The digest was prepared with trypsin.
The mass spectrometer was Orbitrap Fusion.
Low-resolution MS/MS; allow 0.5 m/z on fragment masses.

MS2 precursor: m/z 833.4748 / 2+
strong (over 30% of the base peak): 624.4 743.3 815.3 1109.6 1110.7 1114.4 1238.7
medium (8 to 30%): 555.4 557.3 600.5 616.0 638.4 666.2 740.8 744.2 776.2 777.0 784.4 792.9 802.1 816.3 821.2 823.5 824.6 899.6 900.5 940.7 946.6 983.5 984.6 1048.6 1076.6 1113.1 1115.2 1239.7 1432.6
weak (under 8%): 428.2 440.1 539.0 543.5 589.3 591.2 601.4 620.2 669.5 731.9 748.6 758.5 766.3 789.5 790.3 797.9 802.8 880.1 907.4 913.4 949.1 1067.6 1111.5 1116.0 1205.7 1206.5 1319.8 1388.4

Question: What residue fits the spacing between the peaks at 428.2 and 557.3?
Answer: The residue mass of glutamate (E) is 129.0, which matches the gap of 129.1.

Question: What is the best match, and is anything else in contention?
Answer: VSAGIEPLADIGPVISK [almost certain, 99%]

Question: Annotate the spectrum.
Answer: y11 at 1109.6; y12 at 1238.7; y11 isotope at 1110.7; y12 isotope at 1239.7; p-18^2 at 824.6; b6 at 557.3; y15^2 at 740.8; y6 at 600.5; y9 at 899.6; b15 at 1432.6; y9 isotope at 900.5; y11^2 at 555.4; b11-18 at 1048.6; y5 at 543.5; y6 isotope at 601.4; b5 at 428.2; b14 at 1319.8

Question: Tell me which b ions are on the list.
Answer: b5, b6, b14 and b15.